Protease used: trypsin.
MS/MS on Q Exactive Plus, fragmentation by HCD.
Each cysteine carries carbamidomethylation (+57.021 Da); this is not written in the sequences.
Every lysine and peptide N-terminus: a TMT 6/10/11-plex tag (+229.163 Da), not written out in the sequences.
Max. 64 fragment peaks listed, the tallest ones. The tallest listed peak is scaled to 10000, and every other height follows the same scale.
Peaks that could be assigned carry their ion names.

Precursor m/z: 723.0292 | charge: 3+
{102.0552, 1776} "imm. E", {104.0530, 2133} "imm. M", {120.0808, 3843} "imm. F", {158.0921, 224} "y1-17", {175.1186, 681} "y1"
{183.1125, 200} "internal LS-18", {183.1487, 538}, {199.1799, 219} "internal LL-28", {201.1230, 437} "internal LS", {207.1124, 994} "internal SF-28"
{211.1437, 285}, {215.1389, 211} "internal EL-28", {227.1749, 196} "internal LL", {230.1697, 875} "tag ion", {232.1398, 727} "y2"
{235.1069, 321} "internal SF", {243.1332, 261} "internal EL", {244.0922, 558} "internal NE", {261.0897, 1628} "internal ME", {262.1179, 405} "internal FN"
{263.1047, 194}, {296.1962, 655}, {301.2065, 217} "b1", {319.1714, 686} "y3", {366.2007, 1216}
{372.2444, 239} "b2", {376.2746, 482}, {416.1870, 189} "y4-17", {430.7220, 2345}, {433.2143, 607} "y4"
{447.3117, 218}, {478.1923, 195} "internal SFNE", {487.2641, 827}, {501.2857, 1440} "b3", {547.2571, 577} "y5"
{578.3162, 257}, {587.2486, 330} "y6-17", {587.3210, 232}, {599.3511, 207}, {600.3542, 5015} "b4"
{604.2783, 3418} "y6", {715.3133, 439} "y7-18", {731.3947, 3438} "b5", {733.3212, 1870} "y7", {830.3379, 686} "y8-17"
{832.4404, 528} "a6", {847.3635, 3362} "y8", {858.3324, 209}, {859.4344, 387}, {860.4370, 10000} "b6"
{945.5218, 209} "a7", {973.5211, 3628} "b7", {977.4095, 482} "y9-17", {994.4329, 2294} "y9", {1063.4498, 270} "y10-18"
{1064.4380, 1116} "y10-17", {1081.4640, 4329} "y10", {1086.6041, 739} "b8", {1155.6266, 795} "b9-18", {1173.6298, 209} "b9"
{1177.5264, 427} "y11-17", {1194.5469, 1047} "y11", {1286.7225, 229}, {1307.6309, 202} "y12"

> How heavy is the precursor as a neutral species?
2166.066 Da, from (m/z − 1.00728) × 3.

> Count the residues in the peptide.
Length: 18 residues.

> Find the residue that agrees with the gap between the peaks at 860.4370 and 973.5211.
The step is 113.0841; leucine or isoleucine (L/I) has residue mass 113.0841 and matches it.

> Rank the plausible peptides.
AAEVMELLSFNEGNNSGR
Confidence: very high

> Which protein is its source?
Pre-heme d1 synthase (ahbC, A0A6P1ZKS9), residues 280 to 297.